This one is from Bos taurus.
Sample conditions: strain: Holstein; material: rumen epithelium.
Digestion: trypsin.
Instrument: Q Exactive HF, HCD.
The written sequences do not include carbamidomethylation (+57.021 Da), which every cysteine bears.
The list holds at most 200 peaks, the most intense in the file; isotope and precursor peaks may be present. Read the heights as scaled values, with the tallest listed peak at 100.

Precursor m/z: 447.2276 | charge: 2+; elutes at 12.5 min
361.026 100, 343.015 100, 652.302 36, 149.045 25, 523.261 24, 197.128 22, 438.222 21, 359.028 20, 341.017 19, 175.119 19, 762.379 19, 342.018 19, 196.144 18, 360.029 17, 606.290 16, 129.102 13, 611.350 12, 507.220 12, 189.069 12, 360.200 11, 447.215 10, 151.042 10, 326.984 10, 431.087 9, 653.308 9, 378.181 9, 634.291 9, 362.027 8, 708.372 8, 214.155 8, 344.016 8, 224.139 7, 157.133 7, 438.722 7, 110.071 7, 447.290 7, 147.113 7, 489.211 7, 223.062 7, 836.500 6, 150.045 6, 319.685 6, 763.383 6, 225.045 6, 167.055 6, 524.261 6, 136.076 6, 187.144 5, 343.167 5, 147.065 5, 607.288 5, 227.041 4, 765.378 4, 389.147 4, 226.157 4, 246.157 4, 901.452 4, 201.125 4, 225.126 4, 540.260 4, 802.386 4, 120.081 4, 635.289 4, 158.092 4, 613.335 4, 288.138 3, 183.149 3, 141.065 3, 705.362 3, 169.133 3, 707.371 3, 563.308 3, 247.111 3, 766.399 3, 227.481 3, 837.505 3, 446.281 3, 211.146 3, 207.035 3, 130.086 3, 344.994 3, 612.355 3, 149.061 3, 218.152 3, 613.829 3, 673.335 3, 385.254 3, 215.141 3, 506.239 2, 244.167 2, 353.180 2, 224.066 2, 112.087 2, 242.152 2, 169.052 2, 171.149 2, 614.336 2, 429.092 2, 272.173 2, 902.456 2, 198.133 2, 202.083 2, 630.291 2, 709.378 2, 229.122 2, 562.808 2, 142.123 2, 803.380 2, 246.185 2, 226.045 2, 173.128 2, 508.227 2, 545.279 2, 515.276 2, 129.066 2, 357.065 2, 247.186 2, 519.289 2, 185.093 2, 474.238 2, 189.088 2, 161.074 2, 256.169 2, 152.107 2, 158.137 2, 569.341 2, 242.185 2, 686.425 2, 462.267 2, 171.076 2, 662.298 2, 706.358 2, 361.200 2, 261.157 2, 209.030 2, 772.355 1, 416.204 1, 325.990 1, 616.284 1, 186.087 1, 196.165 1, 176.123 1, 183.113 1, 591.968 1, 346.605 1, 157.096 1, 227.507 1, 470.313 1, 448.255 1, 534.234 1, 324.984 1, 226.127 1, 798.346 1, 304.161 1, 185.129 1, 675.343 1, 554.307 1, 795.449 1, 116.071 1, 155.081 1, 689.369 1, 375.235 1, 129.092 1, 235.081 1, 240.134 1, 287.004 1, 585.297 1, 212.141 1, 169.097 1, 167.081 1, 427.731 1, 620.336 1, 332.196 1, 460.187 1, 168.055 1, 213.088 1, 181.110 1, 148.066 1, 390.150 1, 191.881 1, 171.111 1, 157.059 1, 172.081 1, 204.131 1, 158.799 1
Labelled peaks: [(175.119, "y1"), (246.157, "y2"), (360.200, "y3"), (523.261, "y4"), (652.302, "y5"), (765.378, "y6"), (242.152, "b2"), (158.092, "y1-17"), (343.167, "y3-17"), (506.239, "y4-17"), (634.291, "y5-18"), (224.139, "b2-18"), (225.126, "b2-17"), (353.180, "b3-18"), (630.291, "b5-18"), (214.155, "a2"), (438.222, "precursor-18(2+)"), (112.087, "imm. R-17"), (136.076, "imm. Y"), (176.123, "y1 M+1"), (226.127, "b2-17 M+1"), (361.200, "y3 M+1"), (438.722, "precursor-18(2+) M+1"), (524.261, "y4 M+1"), (635.289, "y5-18 M+1"), (653.308, "y5 M+1")]
Peptide call: QLEYNAR 99%
Modified residues: none
Chemical formula: C38H60N12O13
Calculated monoisotopic mass: 892.4403 Da
Protein match: Plakophilin-1 (PKP1, Q28161)
Protein's organism: Bos taurus
Order taken from the database: none
Another precursor seems to contribute: MGVVECAK [z=2] - y1 147.113, b2 189.069, y2 218.152, b3 288.138, y3 378.181, y4 507.220, y5 606.290, y6 705.362, y7 762.379